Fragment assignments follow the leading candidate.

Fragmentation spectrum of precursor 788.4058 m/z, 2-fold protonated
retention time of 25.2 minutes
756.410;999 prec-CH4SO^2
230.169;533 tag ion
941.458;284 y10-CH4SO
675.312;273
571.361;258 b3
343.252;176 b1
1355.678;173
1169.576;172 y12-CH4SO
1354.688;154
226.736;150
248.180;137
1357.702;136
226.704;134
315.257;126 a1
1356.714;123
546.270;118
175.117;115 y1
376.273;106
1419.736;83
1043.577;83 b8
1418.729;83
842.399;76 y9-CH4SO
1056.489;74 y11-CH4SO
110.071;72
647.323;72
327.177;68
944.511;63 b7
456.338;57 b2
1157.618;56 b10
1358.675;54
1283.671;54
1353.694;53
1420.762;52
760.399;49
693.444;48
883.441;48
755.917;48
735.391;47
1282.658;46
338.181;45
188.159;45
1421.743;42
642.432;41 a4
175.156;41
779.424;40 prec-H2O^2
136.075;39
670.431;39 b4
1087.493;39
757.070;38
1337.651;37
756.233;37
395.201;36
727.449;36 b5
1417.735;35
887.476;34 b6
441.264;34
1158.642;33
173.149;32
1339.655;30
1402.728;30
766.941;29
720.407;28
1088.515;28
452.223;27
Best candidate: (tmt)-ILDVGC(cam)GVGGPM(ox)R 0.99
Elemental formula: C63[13C]4H115N18[15N]O20S2
Backbone bonds with an ion: 10 of 12
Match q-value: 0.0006

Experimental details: Organism of origin: Arabidopsis thaliana. Recorded for this sample: material: whole seedlings. Digestion was done with trypsin. Mass spectrometer: Q Exactive. Fragmentation method: HCD.